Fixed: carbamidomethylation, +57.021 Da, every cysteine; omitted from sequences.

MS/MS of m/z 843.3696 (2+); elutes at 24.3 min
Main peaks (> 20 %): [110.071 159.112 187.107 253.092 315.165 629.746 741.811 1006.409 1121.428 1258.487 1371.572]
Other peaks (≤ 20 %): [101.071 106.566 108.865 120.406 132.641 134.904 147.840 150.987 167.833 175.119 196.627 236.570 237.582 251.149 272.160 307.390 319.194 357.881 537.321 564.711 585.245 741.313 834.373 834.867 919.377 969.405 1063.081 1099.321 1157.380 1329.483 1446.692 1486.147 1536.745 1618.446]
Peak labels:
* 175.119 = y1
* 585.245 = y4
* 919.377 = y7
* 1006.409 = y8
* 1121.428 = y9
* 1258.487 = y10
* 629.746 = y10++
* 1371.572 = y11
* 187.107 = b2
* 315.165 = b3
* 741.313 = y12-H2O++
* 741.811 = y12-NH3++
* 159.112 = a2
* 834.373 = parent-H2O++
* 834.867 = parent-NH3++
* 251.149 = int. LH
* 253.092 = int. HD
* 101.071 = imm Q
* 110.071 = imm H
Suggested sequence: SVQLHDSGNYSCYR
How sure: 99%
PTMs: only the fixed ones
Elemental formula: C70H104N22O25S
Cleavages seen: 8 of 13
Residues whose order the peaks leave open: S1-V2, G8-Y10, S11-Y13

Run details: Experimental condition: run type: standard. Ions fragmented via HCD. Source: synthetic peptides.